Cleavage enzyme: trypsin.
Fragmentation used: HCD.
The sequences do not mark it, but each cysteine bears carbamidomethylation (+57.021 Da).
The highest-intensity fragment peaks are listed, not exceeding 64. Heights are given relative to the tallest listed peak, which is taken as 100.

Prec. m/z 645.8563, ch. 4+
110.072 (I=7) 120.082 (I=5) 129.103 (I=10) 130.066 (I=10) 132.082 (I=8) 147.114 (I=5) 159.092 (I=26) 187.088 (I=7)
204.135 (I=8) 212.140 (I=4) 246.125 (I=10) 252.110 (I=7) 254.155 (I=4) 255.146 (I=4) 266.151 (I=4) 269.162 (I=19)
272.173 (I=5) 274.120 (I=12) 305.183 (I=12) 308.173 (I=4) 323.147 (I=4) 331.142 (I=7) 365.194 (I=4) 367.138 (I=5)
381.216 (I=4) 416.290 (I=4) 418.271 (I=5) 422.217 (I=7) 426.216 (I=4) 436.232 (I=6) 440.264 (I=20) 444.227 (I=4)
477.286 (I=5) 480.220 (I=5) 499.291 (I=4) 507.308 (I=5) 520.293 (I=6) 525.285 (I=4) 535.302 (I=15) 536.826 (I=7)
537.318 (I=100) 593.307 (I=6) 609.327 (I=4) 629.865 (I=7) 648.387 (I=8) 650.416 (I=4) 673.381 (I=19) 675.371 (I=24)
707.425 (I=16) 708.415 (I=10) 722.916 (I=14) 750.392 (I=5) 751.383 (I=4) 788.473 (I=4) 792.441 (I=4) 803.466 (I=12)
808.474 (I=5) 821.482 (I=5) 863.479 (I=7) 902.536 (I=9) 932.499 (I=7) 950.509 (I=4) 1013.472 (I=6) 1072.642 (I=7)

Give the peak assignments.
147.114	y1 +K
204.135	y2 +G
305.183	y3 +T
418.271	y4 +I
675.371	y7 +GAE
803.466	y8 +K
902.536	y9 +V
1072.642	y11 +GL
536.826	y11 2+
629.865	y12 2+ +W
673.381	y13 2+ +S
722.916	y14 2+ +V
308.173	b3 +VAH
422.217	b4 +N
535.302	b5 +I
648.387	b6 +L
792.441	b8 +SG
863.479	b9 +A
950.509	b10 +S
129.103	y1-H2O
932.499	b10-H2O
609.327	b12-H2O 2+
507.308	a5
323.147	AHN internal
331.142	SWG internal
365.194	HNI internal
436.232	AHNI internal
444.227	ASWV internal
110.072	imm. H
159.092	imm. W

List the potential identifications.
#1 VAHNILSGASWVSWGLVKGAEITGK: 0.99